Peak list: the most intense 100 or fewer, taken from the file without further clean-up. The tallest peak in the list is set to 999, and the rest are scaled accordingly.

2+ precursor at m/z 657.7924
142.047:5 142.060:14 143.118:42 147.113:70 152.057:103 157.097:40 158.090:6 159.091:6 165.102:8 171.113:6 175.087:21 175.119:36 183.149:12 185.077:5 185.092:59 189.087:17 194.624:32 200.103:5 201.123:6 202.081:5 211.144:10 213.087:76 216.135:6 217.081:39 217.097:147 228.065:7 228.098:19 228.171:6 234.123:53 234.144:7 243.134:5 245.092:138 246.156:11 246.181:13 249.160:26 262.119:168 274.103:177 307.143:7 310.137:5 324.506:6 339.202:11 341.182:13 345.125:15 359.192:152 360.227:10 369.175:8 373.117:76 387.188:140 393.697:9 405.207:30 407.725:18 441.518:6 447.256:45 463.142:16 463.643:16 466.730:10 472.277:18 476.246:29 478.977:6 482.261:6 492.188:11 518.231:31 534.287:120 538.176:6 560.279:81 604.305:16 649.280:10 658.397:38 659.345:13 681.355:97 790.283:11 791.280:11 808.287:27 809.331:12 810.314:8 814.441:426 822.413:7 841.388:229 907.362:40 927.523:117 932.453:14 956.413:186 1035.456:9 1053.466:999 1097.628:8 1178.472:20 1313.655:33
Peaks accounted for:
y1: 147.113
y2: 246.181
y3: 360.227
y4: 447.256
y5: 534.287
y6: 681.355
y6++: 341.182
y7: 841.388
y8: 956.413
y9: 1053.466
b2: 262.119
y2-H2O: 228.171
y9-H2O: 1035.456
y9-H2O++: 518.231
b2-NH3: 245.092
a2: 234.123
parent-NH3++: 649.280
internal-PD-CO: 185.092
internal-SN: 202.081
internal-PD: 213.087
internal-PDC(cam): 373.117
Candidate: FNPDC(cam)FSSNVK
Probability: 0.99
Mods: carbamidomethylation on C5 | Calculated mass: 1313.5710 Da | Bonds covered: 9 of 10 | Residues whose order the peaks leave open: F1-N2

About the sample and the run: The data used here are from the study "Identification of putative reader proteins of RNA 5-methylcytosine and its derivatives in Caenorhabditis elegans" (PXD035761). This sample is of Caenorhabditis elegans origin. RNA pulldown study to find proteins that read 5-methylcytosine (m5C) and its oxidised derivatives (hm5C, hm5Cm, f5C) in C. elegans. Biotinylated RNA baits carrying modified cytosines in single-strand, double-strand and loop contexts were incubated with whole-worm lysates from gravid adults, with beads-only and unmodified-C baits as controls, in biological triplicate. The sample: material: whole worm lysate, RNA bait pulldown; time: gravid adult; medium: NGM plates with E. coli HB101. Peptides were produced with trypsin as the protease. Source instrument: Q Exactive. The software merged each recognised isotope cluster into one peak at charge 1.